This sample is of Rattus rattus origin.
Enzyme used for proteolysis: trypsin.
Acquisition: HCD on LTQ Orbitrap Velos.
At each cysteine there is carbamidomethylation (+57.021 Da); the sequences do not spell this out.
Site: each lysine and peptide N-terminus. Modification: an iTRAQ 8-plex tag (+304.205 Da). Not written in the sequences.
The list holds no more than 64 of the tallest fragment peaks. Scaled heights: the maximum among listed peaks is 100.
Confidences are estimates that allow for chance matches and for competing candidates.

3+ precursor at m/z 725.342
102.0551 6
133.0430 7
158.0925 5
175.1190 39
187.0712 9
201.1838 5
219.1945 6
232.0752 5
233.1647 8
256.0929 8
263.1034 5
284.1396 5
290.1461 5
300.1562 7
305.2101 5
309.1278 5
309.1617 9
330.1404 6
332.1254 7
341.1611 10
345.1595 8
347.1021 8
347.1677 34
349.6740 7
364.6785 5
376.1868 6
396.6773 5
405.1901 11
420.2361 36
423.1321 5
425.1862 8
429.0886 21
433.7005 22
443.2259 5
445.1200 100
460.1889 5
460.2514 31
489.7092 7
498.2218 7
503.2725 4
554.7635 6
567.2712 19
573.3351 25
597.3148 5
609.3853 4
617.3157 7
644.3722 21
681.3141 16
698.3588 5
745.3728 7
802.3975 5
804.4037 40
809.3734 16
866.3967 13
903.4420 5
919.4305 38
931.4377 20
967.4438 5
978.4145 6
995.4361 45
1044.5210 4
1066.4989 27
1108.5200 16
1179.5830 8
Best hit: DM(ox)NQGELFDCALLGDR (0.99)
Chemical formula: C83[13C]7H144N25[15N]O32S2
Theoretical neutral mass: 2173.0087 Da
Share of listed intensity explained: 67%
Backbone bonds with an ion: 15 of 15
Source protein: Deubiquitinating protein VCPIP1 (Vcpip1, Q8CF97)
Residues: 150-165
Neutral mass: 2173.004 Da
Identified fragments:
175.1190	y_1
290.1461	y_2
347.1677	y_3
460.2514	y_4
573.3351	y_5
644.3722	y_6
804.4037	y_7
919.4305	y_8
1066.4989	y_9
1179.5830	y_10
420.2361	b_1
567.2712	b_2
681.3141	b_3
809.3734	b_4
866.3967	b_5
995.4361	b_6
1108.5200	b_7
158.0925	y_1-NH3
330.1404	y_3-NH3
443.2259	y_4-NH3
503.2725	b_2-CH4SO
617.3157	b_3-CH4SO
745.3728	b_4-CH4SO
802.3975	b_5-CH4SO
931.4377	b_6-CH4SO
978.4145	b_6-NH3
1044.5210	b_7-CH4SO
967.4438	a_6
187.0712	internal GE
232.0752	internal CA
263.1034	internal FD
300.1562	internal GEL
345.1595	internal CAL
347.1021	internal DCA
376.1868	internal LFD
423.1321	internal FDC
460.1889	internal DCAL
102.0551	Imm-E
133.0430	Imm-C(cam)
305.2101	cleaved tag